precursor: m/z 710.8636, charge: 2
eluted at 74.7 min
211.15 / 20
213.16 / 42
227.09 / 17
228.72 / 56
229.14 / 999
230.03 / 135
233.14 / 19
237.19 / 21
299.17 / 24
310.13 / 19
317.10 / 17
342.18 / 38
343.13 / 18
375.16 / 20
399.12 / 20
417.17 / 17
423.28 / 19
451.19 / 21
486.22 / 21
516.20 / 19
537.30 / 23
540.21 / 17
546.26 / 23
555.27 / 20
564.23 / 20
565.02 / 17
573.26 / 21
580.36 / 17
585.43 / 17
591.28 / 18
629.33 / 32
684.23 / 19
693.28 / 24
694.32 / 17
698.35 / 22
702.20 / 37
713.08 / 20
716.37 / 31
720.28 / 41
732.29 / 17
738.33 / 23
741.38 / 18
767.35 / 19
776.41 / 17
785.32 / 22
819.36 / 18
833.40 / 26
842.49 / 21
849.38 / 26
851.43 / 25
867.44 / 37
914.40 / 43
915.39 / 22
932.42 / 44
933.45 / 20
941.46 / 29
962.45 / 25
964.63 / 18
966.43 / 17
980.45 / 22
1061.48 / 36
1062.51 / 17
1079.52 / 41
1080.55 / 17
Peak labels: 229.14 [y2], 213.16 [b2], 629.33 [b6], 716.37 [b7], 932.42 [b9], 698.35 [b7-H2O], 785.32 [b8-H2O], 914.40 [b9-H2O], 915.39 [b9-H2O iso1], 933.45 [b9 iso1]
Best match: LVETGESSEFLPL
Certainty: 98%
Formula: C64H101N13O23
Precursor error: -0.5 ppm
Bond coverage: 5 of 12
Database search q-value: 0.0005

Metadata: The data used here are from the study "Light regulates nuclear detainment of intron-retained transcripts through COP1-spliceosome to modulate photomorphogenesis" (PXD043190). The sample originates from Arabidopsis thaliana. Sample details: genotype: DCS5 overexpression (YFP tag); treatment: immunoprecipitation bait DCS5 (YFP tag). Enzyme used for proteolysis: trypsin. Spectra from Orbitrap Fusion, fragmentation method HCD. Fragment m/z values are accurate only to about 0.5.